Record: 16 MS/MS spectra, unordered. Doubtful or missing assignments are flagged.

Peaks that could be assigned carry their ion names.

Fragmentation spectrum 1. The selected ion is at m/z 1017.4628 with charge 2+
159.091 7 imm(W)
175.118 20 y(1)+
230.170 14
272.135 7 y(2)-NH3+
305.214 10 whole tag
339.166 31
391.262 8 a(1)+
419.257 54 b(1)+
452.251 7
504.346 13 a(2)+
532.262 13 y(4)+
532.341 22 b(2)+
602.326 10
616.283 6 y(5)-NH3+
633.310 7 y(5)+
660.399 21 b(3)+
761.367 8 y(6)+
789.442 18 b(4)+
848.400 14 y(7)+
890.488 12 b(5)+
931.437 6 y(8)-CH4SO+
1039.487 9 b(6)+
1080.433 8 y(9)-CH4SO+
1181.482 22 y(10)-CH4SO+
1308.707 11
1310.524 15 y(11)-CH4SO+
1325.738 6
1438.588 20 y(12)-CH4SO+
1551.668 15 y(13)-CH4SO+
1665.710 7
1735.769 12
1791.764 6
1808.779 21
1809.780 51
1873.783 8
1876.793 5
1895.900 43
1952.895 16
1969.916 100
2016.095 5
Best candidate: [+304.2071]-NIQETC[+45.9877]M[+15.9949]SQTGWNR, probability 90%
From protein: Glucose-6-phosphate 1-dehydrogenase X (G6pdx, Q00612); Residues: 153-166; Protein's organism: Mus musculus

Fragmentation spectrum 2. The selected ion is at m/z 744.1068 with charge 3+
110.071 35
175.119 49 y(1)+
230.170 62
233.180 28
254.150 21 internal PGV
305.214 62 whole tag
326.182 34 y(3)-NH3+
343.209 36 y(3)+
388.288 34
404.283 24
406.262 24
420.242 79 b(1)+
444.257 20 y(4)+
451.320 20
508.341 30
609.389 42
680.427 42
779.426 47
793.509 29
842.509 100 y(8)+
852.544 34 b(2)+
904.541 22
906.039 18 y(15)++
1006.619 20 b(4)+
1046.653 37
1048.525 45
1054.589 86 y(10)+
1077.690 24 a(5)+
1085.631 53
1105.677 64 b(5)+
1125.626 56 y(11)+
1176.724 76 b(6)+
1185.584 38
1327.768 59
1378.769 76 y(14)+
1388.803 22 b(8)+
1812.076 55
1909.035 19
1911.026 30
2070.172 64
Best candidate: (+304.21)-DK(+304.21)PGVAPDTALLTPAR, probability 99%
Modifications: a TMTpro tag on the N-terminus and a TMTpro tag on K2; Molecular formula: C87[13C]14H170N22[15N]4O29; Matched intensity: 51%; From protein: BMP-2-inducible protein kinase (Bmp2k, Q91Z96); Residues: 811-826; Protein's organism: Mus musculus

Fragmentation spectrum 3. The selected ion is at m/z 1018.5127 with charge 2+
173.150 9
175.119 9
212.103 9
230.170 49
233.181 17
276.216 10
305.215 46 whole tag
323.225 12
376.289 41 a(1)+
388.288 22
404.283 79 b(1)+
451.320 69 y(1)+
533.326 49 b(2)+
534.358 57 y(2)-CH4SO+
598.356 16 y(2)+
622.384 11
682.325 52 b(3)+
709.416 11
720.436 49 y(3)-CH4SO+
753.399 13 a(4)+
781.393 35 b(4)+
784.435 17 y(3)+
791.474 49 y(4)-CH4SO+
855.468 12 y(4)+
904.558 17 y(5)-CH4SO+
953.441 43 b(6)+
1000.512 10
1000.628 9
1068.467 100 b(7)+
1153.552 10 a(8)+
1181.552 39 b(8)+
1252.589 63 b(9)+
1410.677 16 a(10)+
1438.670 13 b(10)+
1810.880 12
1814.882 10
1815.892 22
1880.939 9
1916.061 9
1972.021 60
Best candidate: [+304.2071]-VEC[+45.9877]VGDDIAWM[+15.9949]K[+304.2071], probability 90%
From protein: Phosphoenolpyruvate carboxykinase, cytosolic [GTP] (Pck1, Q9Z2V4); Residues: 305-316; Protein's organism: Mus musculus

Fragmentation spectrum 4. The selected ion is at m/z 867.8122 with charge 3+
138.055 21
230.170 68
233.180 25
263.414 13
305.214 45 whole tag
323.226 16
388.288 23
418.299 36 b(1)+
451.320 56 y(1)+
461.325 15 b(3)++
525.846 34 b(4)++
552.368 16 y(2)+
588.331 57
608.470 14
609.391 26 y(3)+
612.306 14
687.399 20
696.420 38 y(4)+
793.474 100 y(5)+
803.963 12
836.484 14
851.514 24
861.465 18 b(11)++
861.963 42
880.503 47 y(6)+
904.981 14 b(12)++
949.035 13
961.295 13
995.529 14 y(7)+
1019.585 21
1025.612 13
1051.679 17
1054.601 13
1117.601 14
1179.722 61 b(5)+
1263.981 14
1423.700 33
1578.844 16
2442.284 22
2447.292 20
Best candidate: (+304.21)-LK(+304.21)AEEPSGADDSPSGTK(+304.21), probability 99%
Modifications: a TMTpro tag on the N-terminus, a TMTpro tag on K2 and a TMTpro tag on K17; Molecular formula: C93[13C]21H188N22[15N]6O39; Matched intensity: 48%; From protein: Zinc finger CCCH domain-containing protein 11A (Zc3h11a, Q6NZF1); Residues: 356-372; Protein's organism: Mus musculus

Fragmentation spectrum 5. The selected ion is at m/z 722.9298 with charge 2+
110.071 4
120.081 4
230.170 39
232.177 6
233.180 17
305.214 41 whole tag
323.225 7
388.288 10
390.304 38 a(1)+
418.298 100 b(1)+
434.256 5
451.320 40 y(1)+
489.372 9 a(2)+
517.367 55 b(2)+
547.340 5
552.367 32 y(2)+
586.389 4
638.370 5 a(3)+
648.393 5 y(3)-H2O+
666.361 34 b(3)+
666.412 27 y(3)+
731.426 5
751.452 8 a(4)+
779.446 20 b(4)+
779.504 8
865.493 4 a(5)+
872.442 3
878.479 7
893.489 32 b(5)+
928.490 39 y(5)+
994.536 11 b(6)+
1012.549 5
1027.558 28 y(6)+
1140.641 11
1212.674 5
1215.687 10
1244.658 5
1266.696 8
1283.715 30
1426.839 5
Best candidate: [+304.2071]-LVC[+45.9877]LNTK[+304.2071], probability 90%
From protein: Prostaglandin G/H synthase 1 (Ptgs1, P22437); Residues: 569-575; Protein's organism: Mus musculus

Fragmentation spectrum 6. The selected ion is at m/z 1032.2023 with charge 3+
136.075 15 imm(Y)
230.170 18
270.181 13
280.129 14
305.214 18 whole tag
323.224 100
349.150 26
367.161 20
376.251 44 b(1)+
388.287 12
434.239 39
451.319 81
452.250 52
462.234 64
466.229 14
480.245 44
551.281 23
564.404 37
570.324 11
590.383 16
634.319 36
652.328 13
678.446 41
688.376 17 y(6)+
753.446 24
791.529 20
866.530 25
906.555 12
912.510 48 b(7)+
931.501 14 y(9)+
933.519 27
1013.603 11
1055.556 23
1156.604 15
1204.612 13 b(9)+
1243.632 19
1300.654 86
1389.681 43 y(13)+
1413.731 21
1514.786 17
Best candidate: (+304.21)-APGPVDAYEIQFIPMTEGVSPPFTAR, probability 60%

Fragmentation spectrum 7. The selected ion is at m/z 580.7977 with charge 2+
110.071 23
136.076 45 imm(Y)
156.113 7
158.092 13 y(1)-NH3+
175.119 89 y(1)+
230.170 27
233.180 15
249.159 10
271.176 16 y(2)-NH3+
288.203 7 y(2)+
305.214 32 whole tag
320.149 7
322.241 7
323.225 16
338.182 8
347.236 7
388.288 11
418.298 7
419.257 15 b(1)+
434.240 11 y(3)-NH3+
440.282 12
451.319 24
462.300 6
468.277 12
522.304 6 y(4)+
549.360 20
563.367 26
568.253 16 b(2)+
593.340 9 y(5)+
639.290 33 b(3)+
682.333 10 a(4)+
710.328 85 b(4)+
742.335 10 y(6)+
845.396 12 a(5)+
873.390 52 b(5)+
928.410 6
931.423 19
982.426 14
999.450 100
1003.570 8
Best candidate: [+304.2071]-NC[+45.9877]AAYLR, probability 90%
From protein: Myosin-9 (Myh9, Q8VDD5); Residues: 815-821; Protein's organism: Mus musculus

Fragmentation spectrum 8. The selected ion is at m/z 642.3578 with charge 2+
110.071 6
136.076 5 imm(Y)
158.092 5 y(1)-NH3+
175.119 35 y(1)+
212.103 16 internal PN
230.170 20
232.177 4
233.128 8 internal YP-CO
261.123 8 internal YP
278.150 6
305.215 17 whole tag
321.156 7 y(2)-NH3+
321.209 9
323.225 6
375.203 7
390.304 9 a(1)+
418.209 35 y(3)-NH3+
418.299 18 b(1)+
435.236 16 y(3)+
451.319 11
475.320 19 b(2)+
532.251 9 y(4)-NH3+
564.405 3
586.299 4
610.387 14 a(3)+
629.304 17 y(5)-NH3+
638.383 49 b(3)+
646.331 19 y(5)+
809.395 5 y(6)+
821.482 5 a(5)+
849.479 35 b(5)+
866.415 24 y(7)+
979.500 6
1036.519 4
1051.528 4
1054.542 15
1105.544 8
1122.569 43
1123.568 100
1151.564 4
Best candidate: (+304.21)-LGYPNPYR, probability 99%
Modifications: a TMTpro tag on the N-terminus; Molecular formula: C54[13C]7H91N13[15N]2O15; Matched intensity: 59%; From protein: Ferrochelatase, mitochondrial (Fech, P22315); Residues: 290-297; Protein's organism: Mus musculus

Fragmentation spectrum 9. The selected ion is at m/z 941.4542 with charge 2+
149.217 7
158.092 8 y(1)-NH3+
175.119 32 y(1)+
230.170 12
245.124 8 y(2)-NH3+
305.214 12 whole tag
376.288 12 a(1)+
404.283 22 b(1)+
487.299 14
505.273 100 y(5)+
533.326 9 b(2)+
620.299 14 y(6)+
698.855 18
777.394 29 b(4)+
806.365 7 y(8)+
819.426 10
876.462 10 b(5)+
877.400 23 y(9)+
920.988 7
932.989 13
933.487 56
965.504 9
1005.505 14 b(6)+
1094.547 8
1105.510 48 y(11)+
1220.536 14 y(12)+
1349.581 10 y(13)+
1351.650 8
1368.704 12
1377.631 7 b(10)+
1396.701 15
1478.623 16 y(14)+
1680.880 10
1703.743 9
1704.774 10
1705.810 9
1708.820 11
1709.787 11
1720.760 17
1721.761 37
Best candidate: (+304.21)-VEEDVEAGEDSGVSR, probability 99%
Modifications: a TMTpro tag on the N-terminus; Molecular formula: C70[13C]7H125N19[15N]2O33; Matched intensity: 57%; From protein: 1-phosphatidylinositol 4,5-bisphosphate phosphodiesterase eta-2 (Plch2, A2AP18); Residues: 637-651; Protein's organism: Mus musculus

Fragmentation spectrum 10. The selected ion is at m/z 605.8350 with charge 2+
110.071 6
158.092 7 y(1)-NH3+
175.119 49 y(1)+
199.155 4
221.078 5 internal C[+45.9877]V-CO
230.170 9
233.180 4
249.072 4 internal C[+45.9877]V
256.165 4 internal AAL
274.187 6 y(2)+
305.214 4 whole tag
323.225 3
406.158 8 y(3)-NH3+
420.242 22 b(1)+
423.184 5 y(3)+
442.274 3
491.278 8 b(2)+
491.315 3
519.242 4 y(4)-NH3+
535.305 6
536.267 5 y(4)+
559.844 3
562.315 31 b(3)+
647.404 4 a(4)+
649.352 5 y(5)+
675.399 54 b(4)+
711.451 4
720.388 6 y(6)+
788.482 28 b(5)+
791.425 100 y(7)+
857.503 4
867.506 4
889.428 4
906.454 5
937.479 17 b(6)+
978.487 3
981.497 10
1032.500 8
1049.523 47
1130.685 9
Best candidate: [+304.2071]-DAALLC[+45.9877]VR, probability 90%
From protein: Outer mitochondrial transmembrane helix translocase (Atad1, Q9D5T0); Residues: 305-312; Protein's organism: Mus musculus

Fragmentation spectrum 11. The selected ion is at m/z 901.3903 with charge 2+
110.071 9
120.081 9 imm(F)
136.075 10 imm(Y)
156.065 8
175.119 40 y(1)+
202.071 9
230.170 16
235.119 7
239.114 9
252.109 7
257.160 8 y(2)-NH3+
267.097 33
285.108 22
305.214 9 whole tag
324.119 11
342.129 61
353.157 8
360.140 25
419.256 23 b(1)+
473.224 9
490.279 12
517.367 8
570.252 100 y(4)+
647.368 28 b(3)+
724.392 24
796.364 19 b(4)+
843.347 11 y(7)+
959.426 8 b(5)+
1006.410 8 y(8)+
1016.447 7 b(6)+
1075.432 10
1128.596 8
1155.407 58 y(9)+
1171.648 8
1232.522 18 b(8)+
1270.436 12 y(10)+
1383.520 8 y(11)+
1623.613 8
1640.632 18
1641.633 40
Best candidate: [+304.2071]-NIDC[+45.9877]YGTDFC[+45.9877]VR, probability 90%
From protein: Membrane-bound acylglycerophosphatidylinositol O-acyltransferase MBOAT7 (Mboat7, Q8CHK3); Residues: 301-312; Protein's organism: Mus musculus

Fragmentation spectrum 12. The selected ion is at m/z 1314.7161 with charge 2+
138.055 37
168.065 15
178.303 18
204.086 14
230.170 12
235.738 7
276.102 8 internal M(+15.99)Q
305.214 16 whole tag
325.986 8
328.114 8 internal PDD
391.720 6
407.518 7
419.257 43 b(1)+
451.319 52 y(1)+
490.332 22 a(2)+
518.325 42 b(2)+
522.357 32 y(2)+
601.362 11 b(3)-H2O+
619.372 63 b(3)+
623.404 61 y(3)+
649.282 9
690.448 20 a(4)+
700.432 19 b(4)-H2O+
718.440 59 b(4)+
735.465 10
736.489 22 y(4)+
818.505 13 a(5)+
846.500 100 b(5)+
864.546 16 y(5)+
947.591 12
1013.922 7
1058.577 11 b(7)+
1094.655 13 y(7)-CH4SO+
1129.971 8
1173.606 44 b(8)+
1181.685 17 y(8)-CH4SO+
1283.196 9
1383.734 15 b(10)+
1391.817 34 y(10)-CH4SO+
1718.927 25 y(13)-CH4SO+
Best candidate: (+304.21)-NVTVQPDDPISFM(+15.99)QLTAK(+304.21), probability 99%
Modifications: a TMTpro tag on the N-terminus, oxidation on M13 and a TMTpro tag on K18; Molecular formula: C104[13C]14H192N24[15N]4O36S; Matched intensity: 81%; From protein: Coatomer subunit beta (Copb1, Q9JIF7); Residues: 662-679; Protein's organism: Mus musculus

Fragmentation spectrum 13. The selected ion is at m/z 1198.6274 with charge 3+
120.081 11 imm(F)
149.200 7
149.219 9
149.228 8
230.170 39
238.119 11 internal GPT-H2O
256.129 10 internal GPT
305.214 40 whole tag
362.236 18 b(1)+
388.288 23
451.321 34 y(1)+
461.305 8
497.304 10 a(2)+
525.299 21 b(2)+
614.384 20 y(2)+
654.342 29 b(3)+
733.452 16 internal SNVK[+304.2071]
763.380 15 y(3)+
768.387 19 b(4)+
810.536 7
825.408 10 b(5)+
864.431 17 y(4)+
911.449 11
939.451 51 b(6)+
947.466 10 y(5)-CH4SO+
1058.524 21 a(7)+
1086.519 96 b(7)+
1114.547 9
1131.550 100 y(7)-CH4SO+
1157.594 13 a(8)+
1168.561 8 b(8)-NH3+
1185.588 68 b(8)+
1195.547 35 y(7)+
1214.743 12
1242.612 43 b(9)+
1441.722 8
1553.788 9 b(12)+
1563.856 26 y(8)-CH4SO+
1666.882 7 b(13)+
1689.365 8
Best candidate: [+304.2071]-GYENGNFVGPTIISNVK[+304.2071]PSM[+15.9949]TC[+45.9877]YK[+304.2071], probability 90%
From protein: Methylmalonate-semialdehyde/malonate-semialdehyde dehydrogenase [acylating], mitochondrial (Aldh6a1, Q9EQ20); Residues: 392-415; Protein's organism: Mus musculus

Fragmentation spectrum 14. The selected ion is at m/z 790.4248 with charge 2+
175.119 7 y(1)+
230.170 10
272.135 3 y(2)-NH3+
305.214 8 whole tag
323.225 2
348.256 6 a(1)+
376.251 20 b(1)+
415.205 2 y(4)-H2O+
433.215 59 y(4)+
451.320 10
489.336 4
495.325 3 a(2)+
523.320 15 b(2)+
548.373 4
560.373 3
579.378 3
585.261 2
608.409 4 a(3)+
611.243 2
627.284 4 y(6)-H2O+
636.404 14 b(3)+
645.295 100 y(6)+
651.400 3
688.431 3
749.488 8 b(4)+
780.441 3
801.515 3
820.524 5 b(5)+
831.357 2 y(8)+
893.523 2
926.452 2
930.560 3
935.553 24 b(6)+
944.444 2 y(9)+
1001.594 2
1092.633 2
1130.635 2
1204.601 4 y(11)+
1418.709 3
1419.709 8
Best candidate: (+304.21)-AFILADPDGSNR, probability 99%
Modifications: a TMTpro tag on the N-terminus; Molecular formula: C63[13C]7H111N17[15N]2O22; Matched intensity: 79%; From protein: Neutral ceramidase (Asah2, Q9JHE3); Residues: 117-128; Protein's organism: Mus musculus

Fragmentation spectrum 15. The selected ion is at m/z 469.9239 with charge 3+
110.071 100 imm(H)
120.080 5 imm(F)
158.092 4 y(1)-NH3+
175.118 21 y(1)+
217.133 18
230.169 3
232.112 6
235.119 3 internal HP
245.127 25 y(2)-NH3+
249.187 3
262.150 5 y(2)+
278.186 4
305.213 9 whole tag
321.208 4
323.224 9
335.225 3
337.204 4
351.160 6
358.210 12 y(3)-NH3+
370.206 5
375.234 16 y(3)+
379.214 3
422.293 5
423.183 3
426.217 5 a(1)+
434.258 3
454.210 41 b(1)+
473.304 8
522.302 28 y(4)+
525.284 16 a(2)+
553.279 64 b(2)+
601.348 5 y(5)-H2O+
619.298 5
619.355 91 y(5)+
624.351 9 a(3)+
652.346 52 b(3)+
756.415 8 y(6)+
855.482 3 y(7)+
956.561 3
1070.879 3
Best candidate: [+304.2071]-C[+45.9877]VVHPFLSR, probability 90%
From protein: Valine--tRNA ligase (Vars1, Q9Z1Q9); Residues: 562-570; Protein's organism: Mus musculus

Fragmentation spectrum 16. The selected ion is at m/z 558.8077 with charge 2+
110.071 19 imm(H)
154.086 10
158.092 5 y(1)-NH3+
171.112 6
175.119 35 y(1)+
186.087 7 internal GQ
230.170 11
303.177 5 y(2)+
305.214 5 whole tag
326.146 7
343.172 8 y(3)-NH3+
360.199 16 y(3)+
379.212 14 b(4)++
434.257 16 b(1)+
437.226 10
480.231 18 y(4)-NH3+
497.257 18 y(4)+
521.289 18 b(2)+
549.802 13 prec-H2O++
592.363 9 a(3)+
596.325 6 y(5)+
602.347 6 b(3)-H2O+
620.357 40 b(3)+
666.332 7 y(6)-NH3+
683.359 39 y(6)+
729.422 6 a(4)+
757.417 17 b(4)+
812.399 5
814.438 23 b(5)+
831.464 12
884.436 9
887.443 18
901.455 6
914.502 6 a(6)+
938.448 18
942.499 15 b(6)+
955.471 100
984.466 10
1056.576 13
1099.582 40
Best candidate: (+304.21)-ESVHGQR, probability 99%
Modifications: a TMTpro tag on the N-terminus; Molecular formula: C40[13C]7H78N14[15N]2O15; Matched intensity: 57%; From protein: Filaggrin-2 (Flg2, Q2VIS4); Protein's organism: Mus musculus

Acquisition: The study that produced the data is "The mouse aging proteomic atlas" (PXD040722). The analysed material came from Mus musculus. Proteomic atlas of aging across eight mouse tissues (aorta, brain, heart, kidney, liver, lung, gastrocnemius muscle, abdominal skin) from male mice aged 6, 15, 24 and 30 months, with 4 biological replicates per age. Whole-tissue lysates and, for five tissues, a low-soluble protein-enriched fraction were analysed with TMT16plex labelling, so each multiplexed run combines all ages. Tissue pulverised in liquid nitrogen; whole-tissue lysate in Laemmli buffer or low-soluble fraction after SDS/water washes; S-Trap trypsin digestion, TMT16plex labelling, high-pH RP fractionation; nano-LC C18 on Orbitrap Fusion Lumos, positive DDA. Digestion enzyme: trypsin. Mass spectrometer: Orbitrap Fusion Lumos.